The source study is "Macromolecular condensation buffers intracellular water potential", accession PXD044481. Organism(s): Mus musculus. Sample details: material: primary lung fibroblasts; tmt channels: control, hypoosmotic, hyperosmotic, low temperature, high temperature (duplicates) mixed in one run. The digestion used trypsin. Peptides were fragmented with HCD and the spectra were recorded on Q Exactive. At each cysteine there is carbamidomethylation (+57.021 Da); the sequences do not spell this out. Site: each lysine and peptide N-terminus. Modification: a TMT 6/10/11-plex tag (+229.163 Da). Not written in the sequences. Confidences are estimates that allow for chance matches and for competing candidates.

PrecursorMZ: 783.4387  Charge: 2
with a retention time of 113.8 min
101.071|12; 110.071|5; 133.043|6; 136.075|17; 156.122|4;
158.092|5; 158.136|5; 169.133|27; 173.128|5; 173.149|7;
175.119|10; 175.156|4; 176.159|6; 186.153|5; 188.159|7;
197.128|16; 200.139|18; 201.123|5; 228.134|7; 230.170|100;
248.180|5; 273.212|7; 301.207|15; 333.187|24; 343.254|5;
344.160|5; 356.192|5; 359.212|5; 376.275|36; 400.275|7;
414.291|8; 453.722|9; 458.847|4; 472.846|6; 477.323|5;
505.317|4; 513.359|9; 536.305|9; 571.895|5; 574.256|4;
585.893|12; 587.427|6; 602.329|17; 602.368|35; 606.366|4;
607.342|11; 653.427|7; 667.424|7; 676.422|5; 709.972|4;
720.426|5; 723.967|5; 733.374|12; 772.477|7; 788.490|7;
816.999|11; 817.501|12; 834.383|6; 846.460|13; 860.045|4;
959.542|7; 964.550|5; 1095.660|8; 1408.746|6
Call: AVSDMLIACK
Confidence: 0.90
Alternative assignments: none
PTMs: only the fixed ones
Elemental formula: C62[13C]8H122N14[15N]2O19S2
Calculated mass: 1564.8723 Da
Precursor error: -6.0 ppm
Intensity explained: 38%
Bonds covered: 8 of 9
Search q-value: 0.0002
Source protein: Talin-2 (Tln2, Q71LX4)
Precursor neutral mass: 1564.863 Da
Order not fixed by the main ion series: S3-D4
Fragment annotation:
101.071|12 <unassigned>; 110.071|5 <unassigned>; 133.043|6 <imm(C(cam))>; 136.075|17 <unassigned>; 156.122|4 <unassigned>;
158.092|5 <unassigned>; 158.136|5 <unassigned>; 169.133|27 <unassigned>; 173.128|5 <unassigned>; 173.149|7 <unassigned>;
175.119|10 <unassigned>; 175.156|4 <unassigned>; 176.159|6 <unassigned>; 186.153|5 <unassigned>; 188.159|7 <unassigned>;
197.128|16 <unassigned>; 200.139|18 <unassigned>; 201.123|5 <unassigned>; 228.134|7 <unassigned>; 230.170|100 <whole tag>;
248.180|5 <unassigned>; 273.212|7 <a1>; 301.207|15 <b1>; 333.187|24 <unassigned>; 343.254|5 <unassigned>;
344.160|5 <unassigned>; 356.192|5 <unassigned>; 359.212|5 <unassigned>; 376.275|36 <y1>; 400.275|7 <b2>;
414.291|8 <unassigned>; 453.722|9 <unassigned>; 458.847|4 <unassigned>; 472.846|6 <unassigned>; 477.323|5 <unassigned>;
505.317|4 <unassigned>; 513.359|9 <unassigned>; 536.305|9 <y2>; 571.895|5 <unassigned>; 574.256|4 <unassigned>;
585.893|12 <unassigned>; 587.427|6 <unassigned>; 602.329|17 <b4>; 602.368|35 <unassigned>; 606.366|4 <unassigned>;
607.342|11 <y3>; 653.427|7 <unassigned>; 667.424|7 <unassigned>; 676.422|5 <unassigned>; 709.972|4 <unassigned>;
720.426|5 <y4>; 723.967|5 <unassigned>; 733.374|12 <b5>; 772.477|7 <unassigned>; 788.490|7 <unassigned>;
816.999|11 <unassigned>; 817.501|12 <unassigned>; 834.383|6 <unassigned>; 846.460|13 <b6>; 860.045|4 <unassigned>;
959.542|7 <b7>; 964.550|5 <y6>; 1095.660|8 <unassigned>; 1408.746|6 <unassigned>